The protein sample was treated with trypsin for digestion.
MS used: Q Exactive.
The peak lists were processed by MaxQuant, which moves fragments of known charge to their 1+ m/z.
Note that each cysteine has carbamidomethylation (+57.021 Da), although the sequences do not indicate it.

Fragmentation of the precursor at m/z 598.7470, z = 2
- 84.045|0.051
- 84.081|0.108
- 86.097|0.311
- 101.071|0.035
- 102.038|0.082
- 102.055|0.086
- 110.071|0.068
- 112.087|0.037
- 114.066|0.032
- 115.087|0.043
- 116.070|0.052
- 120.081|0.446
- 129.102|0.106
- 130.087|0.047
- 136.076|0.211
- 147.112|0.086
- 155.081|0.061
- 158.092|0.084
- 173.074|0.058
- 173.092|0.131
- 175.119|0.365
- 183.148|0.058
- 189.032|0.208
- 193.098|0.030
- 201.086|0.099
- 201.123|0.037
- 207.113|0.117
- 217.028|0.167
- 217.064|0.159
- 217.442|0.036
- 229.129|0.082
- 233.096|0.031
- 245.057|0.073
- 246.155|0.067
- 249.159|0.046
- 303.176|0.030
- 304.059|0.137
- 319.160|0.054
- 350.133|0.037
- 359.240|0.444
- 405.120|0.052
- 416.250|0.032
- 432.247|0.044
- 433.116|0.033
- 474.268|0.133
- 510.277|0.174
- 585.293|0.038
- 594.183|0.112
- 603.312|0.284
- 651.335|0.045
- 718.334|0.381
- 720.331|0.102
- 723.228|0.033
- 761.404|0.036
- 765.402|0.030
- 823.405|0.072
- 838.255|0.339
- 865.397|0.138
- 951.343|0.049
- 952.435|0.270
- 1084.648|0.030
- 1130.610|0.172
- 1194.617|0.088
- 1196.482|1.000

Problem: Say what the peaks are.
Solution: [(175.119, "y(1)"), (246.155, "y(2)"), (359.240, "y(3)"), (474.268, "y(4)"), (603.312, "y(5)"), (718.334, "y(6)"), (865.397, "y(7)"), (952.435, "y(8)"), (245.057, "b(2)"), (594.183, "b(5)"), (723.228, "b(6)"), (838.255, "b(7)"), (951.343, "b(8)"), (158.092, "y(1)-NH3"), (229.129, "y(2)-NH3"), (585.293, "y(5)-H2O"), (217.064, "a(2)"), (1196.482, "precursor"), (350.133, "internal-SFD"), (84.045, "immonium E-H2O"), (86.097, "immonium L/I"), (102.055, "immonium E"), (112.087, "immonium R-NH3"), (120.081, "immonium F")]

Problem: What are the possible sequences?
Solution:
#1 M[Oxidation]D[Dehydrated]SFDEDLAR (90%)

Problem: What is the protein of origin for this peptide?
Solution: Thyroid hormone receptor-associated protein 3 (Thrap3, Q5M7V8), residues 570 to 579 (shared; other genes: 1).

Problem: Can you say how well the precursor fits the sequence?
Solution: Error in ppm: -1.8 (calculated m/z 598.7481).

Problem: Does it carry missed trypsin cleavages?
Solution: None were missed.